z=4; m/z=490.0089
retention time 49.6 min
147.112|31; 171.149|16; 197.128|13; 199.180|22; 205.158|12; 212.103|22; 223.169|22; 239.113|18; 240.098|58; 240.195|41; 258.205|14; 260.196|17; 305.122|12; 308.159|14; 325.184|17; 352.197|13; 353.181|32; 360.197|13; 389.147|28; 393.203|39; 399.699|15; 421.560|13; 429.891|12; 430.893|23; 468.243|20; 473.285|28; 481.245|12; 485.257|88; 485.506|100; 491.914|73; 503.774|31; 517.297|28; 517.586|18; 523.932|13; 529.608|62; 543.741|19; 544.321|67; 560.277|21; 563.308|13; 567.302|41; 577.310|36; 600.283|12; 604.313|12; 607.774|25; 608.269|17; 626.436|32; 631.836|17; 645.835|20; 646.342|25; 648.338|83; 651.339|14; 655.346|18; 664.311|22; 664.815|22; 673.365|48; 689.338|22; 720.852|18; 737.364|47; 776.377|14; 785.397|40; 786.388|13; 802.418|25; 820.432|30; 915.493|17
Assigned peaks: 147.112: y1+, 260.196: y2+, 517.297: y4+, 648.338: y5+, 785.397: y6+, 393.203: y6++, 429.891: y10+++, 737.364: y12++, 491.914: y12+++, 529.608: y13+++, 567.302: y14+++, 239.113: b2-H2O+, 240.098: b2-NH3+, 352.197: b3-H2O+, 353.181: b3-NH3+, 651.339: b6-H2O+, 503.774: b9-H2O++, 577.310: b10-H2O++, 645.835: b11-H2O++, 776.377: b13-NH3++, 485.257: p-H2O++++, 485.506: p-NH3++++, 389.147: internal MEQ, 646.342: b11-H2O++ 13C
Leading candidate: QQLLADRQAFHMEQLK selected as M+1 - good, 90%
Modifications: none
Molecular formula: C85H138N26O25S
Theoretical neutral mass: 1955.0047 Da
Bond coverage: 9 of 15
Protein: SWI/SNF complex subunit SMARCC2 (SMARCC2, Q8TAQ2)
Residues whose order the peaks leave open: A5-D6, R7-F10, E13-Q14

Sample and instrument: Species: Homo sapiens. Recorded for this sample: strain: U2OS; treatment: untreated; time: 0 h; extract: His10-SUMO-2 conjugate purification (denaturing). Protease used: trypsin. The technique used to fragment the peptides was HCD.